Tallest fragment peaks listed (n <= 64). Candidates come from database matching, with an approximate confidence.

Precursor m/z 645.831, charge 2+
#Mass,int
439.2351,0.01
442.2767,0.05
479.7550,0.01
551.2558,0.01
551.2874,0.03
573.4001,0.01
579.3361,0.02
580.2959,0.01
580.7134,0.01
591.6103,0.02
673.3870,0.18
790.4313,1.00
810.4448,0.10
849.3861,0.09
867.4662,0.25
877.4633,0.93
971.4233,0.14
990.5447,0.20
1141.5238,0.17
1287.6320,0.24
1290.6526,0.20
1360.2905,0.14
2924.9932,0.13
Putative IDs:
- DNALSPNHPVAR	highly likely, 90%
Mods: none; Calculated monoisotopic mass: 1289.6476 Da; Share of listed intensity explained: 63%; Bonds covered: 5 of 11; From protein: Pyruvate:ferredoxin oxidoreductase (pfo, Q183B6); Location: 205-216; Measured neutral mass: 1289.647 Da
Peak labels:
ion	m/z
y8++	439.2351
y4	442.2767
y5	579.3361
y7	790.4313
b8	849.3861
y8	877.4633
y9	990.5447
p	1290.6526

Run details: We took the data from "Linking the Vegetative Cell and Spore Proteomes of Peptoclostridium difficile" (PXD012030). The sample was sourced from Clostridioides difficile 630. Sample details: strain: 630; method: 15N metabolic labelling; ZIC-HILIC fractionation; nanoLC FT-ICR MS/MS. Digestion protease: trypsin.